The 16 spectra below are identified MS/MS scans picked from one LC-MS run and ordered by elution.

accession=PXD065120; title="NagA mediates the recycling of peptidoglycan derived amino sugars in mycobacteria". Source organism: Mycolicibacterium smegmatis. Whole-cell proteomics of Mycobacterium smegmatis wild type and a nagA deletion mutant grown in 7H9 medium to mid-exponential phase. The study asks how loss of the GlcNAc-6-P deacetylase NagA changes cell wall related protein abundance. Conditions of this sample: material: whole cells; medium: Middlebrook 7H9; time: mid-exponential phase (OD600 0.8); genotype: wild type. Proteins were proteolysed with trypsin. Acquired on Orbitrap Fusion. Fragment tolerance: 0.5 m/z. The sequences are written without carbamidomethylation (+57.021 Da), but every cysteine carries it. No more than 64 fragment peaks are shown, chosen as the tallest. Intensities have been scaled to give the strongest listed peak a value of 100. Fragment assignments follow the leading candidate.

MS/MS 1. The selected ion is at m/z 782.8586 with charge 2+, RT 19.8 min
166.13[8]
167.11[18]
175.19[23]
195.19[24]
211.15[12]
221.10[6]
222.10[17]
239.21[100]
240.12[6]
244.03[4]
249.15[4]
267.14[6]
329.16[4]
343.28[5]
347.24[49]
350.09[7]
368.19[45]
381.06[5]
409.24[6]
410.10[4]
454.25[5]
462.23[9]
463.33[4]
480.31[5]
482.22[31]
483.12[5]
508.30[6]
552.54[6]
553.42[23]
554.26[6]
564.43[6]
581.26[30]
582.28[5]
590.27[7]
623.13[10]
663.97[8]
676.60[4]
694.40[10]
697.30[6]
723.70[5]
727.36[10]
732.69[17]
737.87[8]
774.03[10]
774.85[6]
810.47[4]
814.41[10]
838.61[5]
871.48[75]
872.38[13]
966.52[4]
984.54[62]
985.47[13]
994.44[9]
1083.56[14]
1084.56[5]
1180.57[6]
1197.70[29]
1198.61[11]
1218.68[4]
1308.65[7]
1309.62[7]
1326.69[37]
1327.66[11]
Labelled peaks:
175.19 → y(1)
347.24 → y(3)
462.23 → y(4)
590.27 → y(5)
727.36 → y(6)
814.41 → y(7)
871.48 → y(8)
984.54 → y(9)
1083.56 → y(10)
1197.70 → y(11)
1326.69 → y(12)
663.97 → y(12) 2+
732.69 → y(13) 2+
239.21 → b(2)
368.19 → b(3)
482.22 → b(4)
581.26 → b(5)
694.40 → b(6)
838.61 → b(8)
1218.68 → b(11)
329.16 → y(3)-H2O
966.52 → y(9)-H2O
1180.57 → y(11)-NH3
1308.65 → y(12)-H2O
1309.62 → y(12)-NH3
221.10 → b(2)-H2O
350.09 → b(3)-H2O
564.43 → b(5)-NH3
211.15 → a(2)
454.25 → a(4)
553.42 → a(5)
810.47 → a(8)
774.03 → p-H2O 2+
483.12 → b(4) iso1
582.28 → b(5) iso1
872.38 → y(8) iso1
985.47 → y(9) iso1
1084.56 → y(10) iso1
1198.61 → y(11) iso1
1327.66 → y(12) iso1
Best match: THENVIGSHQDGDR, probability 0.99
Theoretical neutral mass: 1563.7026 Da
From protein: Pyridine nucleotide-disulfide oxidoreductase dimerization region (gorA, I7G0D4)
Observed mass: 1563.703 Da
Residues the ladder does not order: G12-D13

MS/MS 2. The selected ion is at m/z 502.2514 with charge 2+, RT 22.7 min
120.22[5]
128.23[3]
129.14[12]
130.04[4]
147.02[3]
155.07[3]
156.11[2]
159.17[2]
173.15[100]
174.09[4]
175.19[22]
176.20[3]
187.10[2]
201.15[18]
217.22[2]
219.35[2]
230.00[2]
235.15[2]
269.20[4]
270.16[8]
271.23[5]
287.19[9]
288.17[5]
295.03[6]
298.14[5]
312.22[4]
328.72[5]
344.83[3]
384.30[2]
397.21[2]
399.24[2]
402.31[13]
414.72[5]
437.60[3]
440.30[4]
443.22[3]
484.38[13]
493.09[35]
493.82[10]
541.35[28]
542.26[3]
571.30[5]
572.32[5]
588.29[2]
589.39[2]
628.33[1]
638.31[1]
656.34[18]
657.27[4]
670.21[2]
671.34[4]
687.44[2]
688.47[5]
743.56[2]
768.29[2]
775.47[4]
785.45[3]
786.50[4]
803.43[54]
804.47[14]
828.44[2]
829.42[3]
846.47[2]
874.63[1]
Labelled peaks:
175.19 → y(1)
312.22 → y(2)
440.30 → y(3)
541.35 → y(4)
656.34 → y(5)
328.72 → y(5) 2+
803.43 → y(6)
402.31 → y(6) 2+
201.15 → b(2)
829.42 → b(7)
785.45 → y(6)-H2O
173.15 → a(2)
493.09 → p-H2O 2+
120.22 → F immonium
542.26 → y(4) iso1
657.27 → y(5) iso1
804.47 → y(6) iso1
Best match: TVFDTQHR, probability 0.99
Theoretical neutral mass: 1002.4883 Da
From protein: Phosphoenolpyruvate carboxylase (ppc, A0QWX4)
Observed mass: 1002.488 Da
Residues the ladder does not order: T1-V2

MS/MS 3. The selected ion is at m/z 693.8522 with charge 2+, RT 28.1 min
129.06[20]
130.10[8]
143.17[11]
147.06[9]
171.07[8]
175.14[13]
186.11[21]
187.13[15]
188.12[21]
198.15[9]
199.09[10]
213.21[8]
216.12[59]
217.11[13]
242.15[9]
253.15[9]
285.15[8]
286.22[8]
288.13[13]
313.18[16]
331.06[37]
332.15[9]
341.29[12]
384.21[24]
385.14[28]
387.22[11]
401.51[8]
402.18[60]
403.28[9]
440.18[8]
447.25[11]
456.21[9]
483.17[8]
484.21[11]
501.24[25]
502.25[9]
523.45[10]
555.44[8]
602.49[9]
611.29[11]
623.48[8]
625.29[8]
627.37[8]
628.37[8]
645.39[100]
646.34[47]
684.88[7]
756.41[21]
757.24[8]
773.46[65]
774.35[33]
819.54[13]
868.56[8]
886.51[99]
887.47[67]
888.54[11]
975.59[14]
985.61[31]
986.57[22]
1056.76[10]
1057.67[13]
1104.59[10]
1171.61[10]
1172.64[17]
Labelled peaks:
175.14 → y(1)
447.25 → y(5)
645.39 → y(7)
773.46 → y(8)
387.22 → y(8) 2+
886.51 → y(9)
985.61 → y(10)
1171.61 → y(12)
216.12 → b(2)
331.06 → b(3)
402.18 → b(4)
501.24 → b(5)
627.37 → y(7)-H2O
756.41 → y(8)-NH3
868.56 → y(9)-H2O
198.15 → b(2)-H2O
199.09 → b(2)-NH3
313.18 → b(3)-H2O
384.21 → b(4)-H2O
385.14 → b(4)-NH3
483.17 → b(5)-H2O
484.21 → b(5)-NH3
188.12 → a(2)
684.88 → p-H2O 2+
403.28 → b(4) iso1
502.25 → b(5) iso1
646.34 → y(7) iso1
757.24 → y(8)-NH3 iso1
774.35 → y(8) iso1
887.47 → y(9) iso1
986.57 → y(10) iso1
Best match: NTDAVIQPTTGGGR, probability 0.99
Theoretical neutral mass: 1385.6899 Da
Observed mass: 1385.690 Da
Residues the ladder does not order: N1-T2, P8-T9, T10-G13

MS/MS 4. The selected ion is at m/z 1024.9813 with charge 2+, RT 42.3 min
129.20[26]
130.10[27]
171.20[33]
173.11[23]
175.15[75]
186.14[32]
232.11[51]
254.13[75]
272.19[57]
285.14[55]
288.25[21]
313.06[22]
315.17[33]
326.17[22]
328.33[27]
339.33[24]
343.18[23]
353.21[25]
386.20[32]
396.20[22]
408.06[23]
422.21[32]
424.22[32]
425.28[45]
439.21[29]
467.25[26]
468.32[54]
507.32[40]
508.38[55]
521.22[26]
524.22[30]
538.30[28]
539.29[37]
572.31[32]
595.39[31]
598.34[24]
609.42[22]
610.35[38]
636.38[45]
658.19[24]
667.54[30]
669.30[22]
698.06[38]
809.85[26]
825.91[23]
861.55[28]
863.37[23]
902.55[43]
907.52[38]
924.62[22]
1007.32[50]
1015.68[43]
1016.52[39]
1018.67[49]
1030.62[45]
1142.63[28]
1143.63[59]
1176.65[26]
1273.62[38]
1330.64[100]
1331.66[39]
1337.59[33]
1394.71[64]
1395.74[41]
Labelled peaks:
175.15 → y(1)
636.38 → y(5)
1337.59 → y(12)
669.30 → y(12) 2+
1394.71 → y(13)
698.06 → y(13) 2+
171.20 → b(2)
272.19 → b(3)
254.13 → b(3)-H2O
353.21 → b(4)-H2O
467.25 → b(5)-H2O
468.32 → b(5)-NH3
538.30 → b(6)-H2O
539.29 → b(6)-NH3
343.18 → a(4)
1015.68 → p-H2O 2+
1395.74 → y(13) iso1
Best match: GITVNAVGPGTTETDM(+15.99)NAER, probability 0.90
Theoretical neutral mass: 2047.9480 Da
From protein: 3-ketoacyl-ACP/CoA redutase (MSMEG_2029, A0QU03)
Observed mass: 2047.948 Da
Residues the ladder does not order: G1-I2, V4-V7, P9-D15, M16-E19

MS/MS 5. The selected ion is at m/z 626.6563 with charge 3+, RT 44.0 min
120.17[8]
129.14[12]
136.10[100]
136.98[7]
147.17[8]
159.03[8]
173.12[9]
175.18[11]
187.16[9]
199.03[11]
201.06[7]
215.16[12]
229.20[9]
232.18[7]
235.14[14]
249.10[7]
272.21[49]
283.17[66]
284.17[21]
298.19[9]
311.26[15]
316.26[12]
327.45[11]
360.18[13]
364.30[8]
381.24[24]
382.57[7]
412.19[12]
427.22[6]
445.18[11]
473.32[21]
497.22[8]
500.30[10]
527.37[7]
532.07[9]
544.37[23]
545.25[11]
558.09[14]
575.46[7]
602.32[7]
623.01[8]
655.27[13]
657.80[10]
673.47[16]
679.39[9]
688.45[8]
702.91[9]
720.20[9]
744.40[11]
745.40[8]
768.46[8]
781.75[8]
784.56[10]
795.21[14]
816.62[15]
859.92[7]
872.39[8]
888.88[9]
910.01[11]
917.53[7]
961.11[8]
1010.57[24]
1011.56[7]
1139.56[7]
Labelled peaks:
147.17 → y(1)
284.17 → y(2)
381.24 → y(3)
655.27 → y(5)
768.46 → y(6)
1010.57 → y(8)
720.20 → y(12) 2+
784.56 → y(13) 2+
311.26 → b(2)
527.37 → b(4)
129.14 → y(1)-H2O
364.30 → y(3)-NH3
283.17 → a(2)
412.19 → a(3)
500.30 → y(4)-H2O or b(12) 3+
120.17 → F immonium
136.10 → Y immonium
1011.56 → y(8) iso1
Best match: YFESVEIIELHHPHK, probability 0.99
Theoretical neutral mass: 1876.9472 Da
From protein: 4-hydroxy-tetrahydrodipicolinate reductase (dapB, A0QVR3)
Observed mass: 1876.947 Da
Residues the ladder does not order: Y1-F2, V5-I7, I8-E9

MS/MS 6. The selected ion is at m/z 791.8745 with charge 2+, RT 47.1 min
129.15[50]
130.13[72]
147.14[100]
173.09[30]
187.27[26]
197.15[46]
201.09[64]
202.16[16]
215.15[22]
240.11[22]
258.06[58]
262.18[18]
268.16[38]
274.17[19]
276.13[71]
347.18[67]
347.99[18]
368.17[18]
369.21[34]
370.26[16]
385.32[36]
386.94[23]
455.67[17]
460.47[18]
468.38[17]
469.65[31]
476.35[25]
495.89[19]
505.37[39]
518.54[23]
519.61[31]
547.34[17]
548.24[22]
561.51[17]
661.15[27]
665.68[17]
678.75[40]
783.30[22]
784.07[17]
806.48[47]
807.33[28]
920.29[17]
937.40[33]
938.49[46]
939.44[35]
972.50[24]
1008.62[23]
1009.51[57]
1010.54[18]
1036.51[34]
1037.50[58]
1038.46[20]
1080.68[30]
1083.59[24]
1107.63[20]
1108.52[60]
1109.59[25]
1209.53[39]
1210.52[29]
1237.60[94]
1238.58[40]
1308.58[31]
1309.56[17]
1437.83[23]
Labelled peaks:
147.14 → y(1)
276.13 → y(2)
347.18 → y(3)
476.35 → y(4)
547.34 → y(5)
518.54 → y(9) 2+
385.32 → b(3)
548.24 → b(4)
806.48 → b(6)
937.40 → b(7)
1036.51 → b(8)
1107.63 → b(9)
129.15 → y(1)-H2O
368.17 → b(3)-NH3
201.09 → a(2)
807.33 → b(6) iso1
Best match: LDRYEEMVAEAEK, probability 0.99
Theoretical neutral mass: 1581.7345 Da
From protein: Energy-dependent translational throttle protein EttA (ettA, I7FI28)
Observed mass: 1581.734 Da
Residues the ladder does not order: L1-R3

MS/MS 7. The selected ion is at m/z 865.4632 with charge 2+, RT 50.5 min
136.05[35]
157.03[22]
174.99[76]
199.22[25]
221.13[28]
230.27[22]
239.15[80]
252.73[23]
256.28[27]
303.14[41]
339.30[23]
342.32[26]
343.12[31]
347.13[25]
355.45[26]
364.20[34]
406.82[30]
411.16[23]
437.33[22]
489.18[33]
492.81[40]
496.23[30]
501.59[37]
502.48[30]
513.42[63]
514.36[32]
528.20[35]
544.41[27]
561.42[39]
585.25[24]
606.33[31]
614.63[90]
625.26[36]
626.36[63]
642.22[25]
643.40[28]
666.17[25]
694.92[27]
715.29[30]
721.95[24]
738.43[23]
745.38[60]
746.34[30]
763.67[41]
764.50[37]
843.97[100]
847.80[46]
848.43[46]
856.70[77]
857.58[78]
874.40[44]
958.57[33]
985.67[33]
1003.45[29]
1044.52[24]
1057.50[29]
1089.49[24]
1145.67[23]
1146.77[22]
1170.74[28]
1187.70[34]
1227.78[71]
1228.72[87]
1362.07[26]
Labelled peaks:
174.99 → y(1)
561.42 → y(6)
745.38 → y(8)
874.40 → y(9)
1044.52 → y(11)
1145.67 → y(12)
256.28 → b(2)
585.25 → b(5)
985.67 → b(9)
157.03 → y(1)-H2O
342.32 → y(4)-H2O
239.15 → b(2)-NH3
343.12 → a(3)
856.70 → p-H2O 2+
746.34 → y(8) iso1
Best match: VRDTLTAVEAISNAGGR, probability 0.90
Theoretical neutral mass: 1728.9119 Da
From protein: Tryptophan synthase alpha chain (trpA, I7FLJ2)
Observed mass: 1728.912 Da
Residues the ladder does not order: V1-R2, D3-L5, A7-V8, A10-I11, S12-G16

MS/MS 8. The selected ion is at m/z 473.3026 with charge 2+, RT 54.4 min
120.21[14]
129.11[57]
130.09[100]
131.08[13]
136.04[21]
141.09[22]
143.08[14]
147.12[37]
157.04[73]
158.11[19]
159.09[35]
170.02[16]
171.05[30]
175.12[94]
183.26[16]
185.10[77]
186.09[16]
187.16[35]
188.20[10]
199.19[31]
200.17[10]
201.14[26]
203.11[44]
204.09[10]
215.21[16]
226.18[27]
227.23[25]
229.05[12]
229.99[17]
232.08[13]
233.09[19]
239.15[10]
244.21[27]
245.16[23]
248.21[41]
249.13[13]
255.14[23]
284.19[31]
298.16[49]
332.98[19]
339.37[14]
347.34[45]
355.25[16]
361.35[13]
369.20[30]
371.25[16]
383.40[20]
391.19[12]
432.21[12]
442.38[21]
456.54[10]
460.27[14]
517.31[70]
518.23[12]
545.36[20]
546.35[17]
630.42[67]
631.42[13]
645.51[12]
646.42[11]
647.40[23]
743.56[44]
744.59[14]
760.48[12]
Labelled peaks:
147.12 → y(1)
248.21 → y(2)
347.34 → y(3)
460.27 → y(4)
517.31 → y(5)
630.42 → y(6)
743.56 → y(7)
203.11 → b(2)
129.11 → y(1)-H2O
185.10 → b(2)-H2O
298.16 → b(3)-H2O
175.12 → a(2)
518.23 → y(5) iso1
631.42 → y(6) iso1
744.59 → y(7) iso1
Best match: TTLIGIVTK, probability 0.99
Theoretical neutral mass: 944.5906 Da
From protein: GTPase Era (era, A0R0S7)
Observed mass: 944.591 Da
Residues the ladder does not order: none

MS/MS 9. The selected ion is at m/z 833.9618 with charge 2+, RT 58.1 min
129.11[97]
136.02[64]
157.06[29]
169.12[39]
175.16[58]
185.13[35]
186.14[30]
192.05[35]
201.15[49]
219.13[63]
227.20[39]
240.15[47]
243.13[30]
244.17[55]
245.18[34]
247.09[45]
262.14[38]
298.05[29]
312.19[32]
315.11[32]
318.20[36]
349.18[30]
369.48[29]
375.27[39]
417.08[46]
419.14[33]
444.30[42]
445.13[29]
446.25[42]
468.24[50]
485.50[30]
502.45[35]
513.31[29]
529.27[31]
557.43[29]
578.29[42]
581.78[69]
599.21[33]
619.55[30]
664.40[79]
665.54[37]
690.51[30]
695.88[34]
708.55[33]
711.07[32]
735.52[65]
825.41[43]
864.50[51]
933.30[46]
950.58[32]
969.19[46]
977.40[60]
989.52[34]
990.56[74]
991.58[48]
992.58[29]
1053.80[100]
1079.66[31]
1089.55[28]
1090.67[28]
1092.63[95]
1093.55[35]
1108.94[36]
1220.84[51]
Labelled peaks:
175.16 → y(1)
468.24 → y(4)
664.40 → y(6)
735.52 → y(7)
864.50 → y(8)
977.40 → y(9)
1092.63 → y(10)
1220.84 → y(11)
711.07 → y(13) 2+
247.09 → b(2)
318.20 → b(3)
690.51 → b(6)
157.06 → y(1)-H2O
557.43 → b(5)-H2O
219.13 → a(2)
665.54 → y(6) iso1
1093.55 → y(10) iso1
Best match: VFAEKDLEAPVPVPR, probability 0.99
Theoretical neutral mass: 1665.9090 Da
Observed mass: 1665.909 Da
Residues the ladder does not order: V1-F2, P10-V11, P12-P14

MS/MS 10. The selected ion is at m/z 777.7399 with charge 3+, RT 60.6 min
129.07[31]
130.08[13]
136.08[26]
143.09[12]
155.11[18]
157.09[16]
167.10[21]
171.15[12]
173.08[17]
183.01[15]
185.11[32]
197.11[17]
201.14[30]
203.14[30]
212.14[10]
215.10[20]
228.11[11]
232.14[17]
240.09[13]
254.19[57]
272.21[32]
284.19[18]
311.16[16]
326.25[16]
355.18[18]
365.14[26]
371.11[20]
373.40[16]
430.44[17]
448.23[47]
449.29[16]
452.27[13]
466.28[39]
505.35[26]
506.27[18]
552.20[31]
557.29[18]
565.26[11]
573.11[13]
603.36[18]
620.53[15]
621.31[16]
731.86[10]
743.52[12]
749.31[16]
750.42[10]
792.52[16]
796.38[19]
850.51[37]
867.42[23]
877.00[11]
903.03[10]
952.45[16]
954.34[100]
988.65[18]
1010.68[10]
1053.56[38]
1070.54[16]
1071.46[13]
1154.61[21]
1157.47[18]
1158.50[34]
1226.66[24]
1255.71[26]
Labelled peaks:
203.14 → y(3) 2+
988.65 → y(10)
1226.66 → y(12)
731.86 → y(14) 2+
867.42 → y(17) 2+
903.03 → y(18) 2+
952.45 → y(19) 2+
201.14 → b(2)
743.52 → b(15) 2+
157.09 → y(1)-H2O
183.01 → b(2)-H2O
311.16 → b(3)-H2O
173.08 → a(2)
Best match: EAQVVAEAAHVTHAASVAALTER, probability 0.90
Theoretical neutral mass: 2330.1979 Da
From protein: YhaN AAA domain-containing protein (MSMEG_5002, A0R266)
Observed mass: 2330.198 Da
Residues the ladder does not order: E1-A2, Q3-V4, E7-A9, H10-V11, T12-H13, S16-L20, T21-R23

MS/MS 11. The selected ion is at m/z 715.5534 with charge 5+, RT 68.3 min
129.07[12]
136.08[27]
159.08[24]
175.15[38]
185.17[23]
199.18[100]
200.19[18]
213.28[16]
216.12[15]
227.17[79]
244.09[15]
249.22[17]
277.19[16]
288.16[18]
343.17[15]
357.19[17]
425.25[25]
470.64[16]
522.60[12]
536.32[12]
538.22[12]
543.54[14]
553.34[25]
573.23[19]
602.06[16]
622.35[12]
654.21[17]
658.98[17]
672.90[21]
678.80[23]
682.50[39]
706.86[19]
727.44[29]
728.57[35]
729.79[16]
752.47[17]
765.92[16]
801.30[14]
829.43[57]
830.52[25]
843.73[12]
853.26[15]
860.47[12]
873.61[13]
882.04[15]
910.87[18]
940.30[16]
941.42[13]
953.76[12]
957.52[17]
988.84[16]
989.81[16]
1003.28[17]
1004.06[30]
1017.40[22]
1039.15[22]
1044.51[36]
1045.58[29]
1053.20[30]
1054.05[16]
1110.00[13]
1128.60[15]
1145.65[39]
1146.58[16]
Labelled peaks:
175.15 → y(1)
829.43 → y(7)
522.60 → b(10) 2+
622.35 → b(12) 2+
752.47 → b(14) 2+
953.76 → b(26) 3+
136.08 → Y immonium
830.52 → y(7) iso1
Best match: TESVQAAKDITVEMLSYEPDTVEAHLNEALNR, probability 0.90
Theoretical neutral mass: 3572.7305 Da
From protein: Mce associated membrane protein (MSMEG_5207, A0R2R5)
Observed mass: 3572.731 Da
Residues the ladder does not order: T1-I10, T11-V12, E13-M14, L15-H25, N27-N31

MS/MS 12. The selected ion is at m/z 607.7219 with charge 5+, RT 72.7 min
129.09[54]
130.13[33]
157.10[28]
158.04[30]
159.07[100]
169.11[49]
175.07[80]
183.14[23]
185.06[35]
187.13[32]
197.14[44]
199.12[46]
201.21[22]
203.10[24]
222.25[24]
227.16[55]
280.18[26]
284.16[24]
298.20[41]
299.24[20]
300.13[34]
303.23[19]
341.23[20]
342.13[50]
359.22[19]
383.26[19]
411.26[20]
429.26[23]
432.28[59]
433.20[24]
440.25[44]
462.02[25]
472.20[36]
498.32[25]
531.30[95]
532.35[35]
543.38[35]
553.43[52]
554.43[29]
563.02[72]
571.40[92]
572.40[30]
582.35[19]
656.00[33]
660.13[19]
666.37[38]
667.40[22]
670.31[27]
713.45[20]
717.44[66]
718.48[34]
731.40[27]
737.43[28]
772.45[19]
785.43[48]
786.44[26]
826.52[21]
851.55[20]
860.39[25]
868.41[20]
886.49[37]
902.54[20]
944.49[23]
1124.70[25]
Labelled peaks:
175.07 → y(1)
303.23 → y(2)
440.25 → y(3)
553.43 → y(4)
666.37 → y(5)
737.43 → y(6)
851.55 → y(7)
462.02 → y(8) 2+
1124.70 → y(10)
563.02 → y(10) 2+
656.00 → y(12) 2+
713.45 → y(13) 2+
826.52 → y(15) 2+
717.44 → y(20) 3+
359.22 → b(3)
472.20 → b(4)
571.40 → b(5)
670.31 → b(6)
785.43 → b(7)
886.49 → b(8)
157.10 → y(1)-H2O
227.16 → b(2)-NH3
341.23 → b(3)-H2O
342.13 → b(3)-NH3
868.41 → b(8)-H2O
572.40 → b(5) iso1
786.44 → b(7) iso1
Best match: SRDLVVDTPVTLSPEDSVSDANALLHKR, probability 0.99
Theoretical neutral mass: 3033.5731 Da
From protein: GMP reductase (guaB1, A0QYE8)
Observed mass: 3033.573 Da
Residues the ladder does not order: S1-D3, P9-S13, P14-E15, S17-V18, S19-D20

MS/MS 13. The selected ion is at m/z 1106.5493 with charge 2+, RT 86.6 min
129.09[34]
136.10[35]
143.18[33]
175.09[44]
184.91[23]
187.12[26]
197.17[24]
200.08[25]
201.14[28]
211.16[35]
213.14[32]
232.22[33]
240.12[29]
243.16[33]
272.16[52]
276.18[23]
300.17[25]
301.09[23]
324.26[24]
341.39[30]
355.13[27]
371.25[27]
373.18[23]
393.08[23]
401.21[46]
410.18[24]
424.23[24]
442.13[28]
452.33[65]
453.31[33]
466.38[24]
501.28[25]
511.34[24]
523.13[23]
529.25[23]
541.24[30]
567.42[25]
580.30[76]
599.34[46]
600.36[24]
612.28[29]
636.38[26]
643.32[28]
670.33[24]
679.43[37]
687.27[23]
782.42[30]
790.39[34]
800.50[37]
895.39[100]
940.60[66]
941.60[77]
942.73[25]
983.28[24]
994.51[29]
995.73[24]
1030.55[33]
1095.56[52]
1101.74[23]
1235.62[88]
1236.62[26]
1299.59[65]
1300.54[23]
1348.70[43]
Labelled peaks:
175.09 → y(1)
232.22 → y(2)
452.33 → y(4)
580.30 → y(5)
679.43 → y(6)
895.39 → y(8)
994.51 → y(9)
1095.56 → y(10)
1299.59 → y(12)
272.16 → b(3)
401.21 → b(4)
529.25 → b(5)
687.27 → b(7)
800.50 → b(8)
511.34 → b(5)-H2O
612.28 → b(6)-H2O
670.33 → b(7)-NH3
782.42 → b(8)-H2O
373.18 → a(4)
501.28 → a(5)
136.10 → Y immonium
1300.54 → y(12) iso1
Best match: TGLEQTGILGM(+15.99)TVSEVQGYGR, probability 0.99
Theoretical neutral mass: 2211.0841 Da
From protein: Nitrogen regulatory protein P-II (MSMEG_2426, A0QV28)
Observed mass: 2211.084 Da
Residues the ladder does not order: T1-L3, T6-G7, G10-M11, S14-E15, G18-Y19

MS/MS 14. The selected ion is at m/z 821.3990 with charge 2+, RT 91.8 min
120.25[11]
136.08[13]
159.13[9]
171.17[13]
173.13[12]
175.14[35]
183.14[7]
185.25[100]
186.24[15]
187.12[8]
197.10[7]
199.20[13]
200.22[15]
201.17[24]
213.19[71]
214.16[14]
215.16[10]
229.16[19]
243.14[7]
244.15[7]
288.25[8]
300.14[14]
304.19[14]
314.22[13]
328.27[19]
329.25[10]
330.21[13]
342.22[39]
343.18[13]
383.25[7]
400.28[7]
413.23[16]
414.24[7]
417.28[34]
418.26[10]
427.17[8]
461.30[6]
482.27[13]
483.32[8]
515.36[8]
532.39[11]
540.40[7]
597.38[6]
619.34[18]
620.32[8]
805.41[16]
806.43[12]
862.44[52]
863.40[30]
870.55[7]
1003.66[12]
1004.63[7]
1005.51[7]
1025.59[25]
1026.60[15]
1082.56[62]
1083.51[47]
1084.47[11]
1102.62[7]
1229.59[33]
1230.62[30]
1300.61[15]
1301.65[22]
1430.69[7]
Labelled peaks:
175.14 → y(1)
304.19 → y(2)
417.28 → y(3)
532.39 → y(4)
619.34 → y(5)
805.41 → y(6)
862.44 → y(7)
1025.59 → y(8)
1082.56 → y(9)
1229.59 → y(10)
1300.61 → y(11)
213.19 → b(2)
342.22 → b(3)
413.23 → b(4)
400.28 → y(3)-NH3
515.36 → y(4)-NH3
1005.51 → b(9)-H2O
185.25 → a(2)
314.22 → a(3)
120.25 → F immonium
136.08 → Y immonium
159.13 → W immonium
418.26 → y(3) iso1
620.32 → y(5) iso1
863.40 → y(7) iso1
1026.60 → y(8) iso1
1083.51 → y(9) iso1
1230.62 → y(10) iso1
Best match: LVEAFGYGWSDLER, probability 0.99
Theoretical neutral mass: 1640.7835 Da
From protein: Adenosine deaminase (add, A0QT14)
Observed mass: 1640.783 Da
Residues the ladder does not order: L1-V2

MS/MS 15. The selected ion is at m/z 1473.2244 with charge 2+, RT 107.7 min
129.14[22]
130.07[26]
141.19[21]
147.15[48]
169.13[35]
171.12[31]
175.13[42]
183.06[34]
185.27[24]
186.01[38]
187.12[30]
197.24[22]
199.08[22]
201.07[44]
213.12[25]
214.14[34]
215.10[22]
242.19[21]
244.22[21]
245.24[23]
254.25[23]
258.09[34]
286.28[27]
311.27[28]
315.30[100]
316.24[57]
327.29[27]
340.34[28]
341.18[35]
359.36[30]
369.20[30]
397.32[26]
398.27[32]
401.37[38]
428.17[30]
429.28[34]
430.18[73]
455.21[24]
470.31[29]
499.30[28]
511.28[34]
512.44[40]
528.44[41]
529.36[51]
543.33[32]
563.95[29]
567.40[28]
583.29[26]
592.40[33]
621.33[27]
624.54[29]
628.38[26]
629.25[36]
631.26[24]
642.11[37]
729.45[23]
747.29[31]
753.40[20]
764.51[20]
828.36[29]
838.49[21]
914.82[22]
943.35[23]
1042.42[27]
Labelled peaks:
147.15 → y(1)
315.30 → y(3)
428.17 → y(4)
628.38 → y(6)
729.45 → y(7)
828.36 → y(8)
1042.42 → y(10)
214.14 → b(2)
529.36 → b(5)
642.11 → b(6)
129.14 → y(1)-H2O
130.07 → y(1)-NH3
197.24 → b(2)-NH3
397.32 → b(4)-NH3
511.28 → b(5)-H2O
186.01 → a(2)
943.35 → b(9) or y(9)
Best match: VNAEDIPFGFGDDQIDAVVDVTAELPAK, probability 0.90
Theoretical neutral mass: 2944.4342 Da
From protein: 1D-myo-inositol 2-acetamido-2-deoxy-alpha-D-glucopyranoside deacetylase (mshB, A0R2I7)
Observed mass: 2944.434 Da
Residues the ladder does not order: V1-N2, A3-D5, P7-V18, V19-D20, A23-E24, P26-A27

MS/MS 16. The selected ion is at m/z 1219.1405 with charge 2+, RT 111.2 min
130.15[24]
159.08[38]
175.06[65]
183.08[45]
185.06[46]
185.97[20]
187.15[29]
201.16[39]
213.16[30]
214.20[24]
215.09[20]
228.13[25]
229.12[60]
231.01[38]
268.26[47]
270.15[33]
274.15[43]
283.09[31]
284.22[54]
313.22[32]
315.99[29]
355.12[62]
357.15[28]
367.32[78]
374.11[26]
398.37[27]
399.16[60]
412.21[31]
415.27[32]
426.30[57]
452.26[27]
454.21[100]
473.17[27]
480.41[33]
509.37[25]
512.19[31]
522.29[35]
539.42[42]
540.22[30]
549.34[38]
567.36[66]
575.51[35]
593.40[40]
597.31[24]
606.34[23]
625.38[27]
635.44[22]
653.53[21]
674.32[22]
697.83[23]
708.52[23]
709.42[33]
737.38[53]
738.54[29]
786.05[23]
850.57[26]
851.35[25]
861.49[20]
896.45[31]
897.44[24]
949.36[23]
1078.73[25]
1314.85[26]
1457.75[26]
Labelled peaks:
175.06 → y(1)
473.17 → y(4)
896.45 → y(7)
185.06 → b(2)
355.12 → b(4)
454.21 → b(5)
567.36 → b(6)
737.38 → b(8)
850.57 → b(9)
1078.73 → b(11)
228.13 → y(2)-H2O
549.34 → b(6)-H2O
270.15 → a(3)
709.42 → a(8)
159.08 → W immonium
738.54 → b(8) iso1
Best match: SPIGVLLGIMPWNYPYYQVAR, probability 0.98
Theoretical neutral mass: 2436.2664 Da
Observed mass: 2436.266 Da
Residues the ladder does not order: S1-P2, I3-G4, L7-G8, M10-P11, W12-Y14, P15-Y17, Q18-A20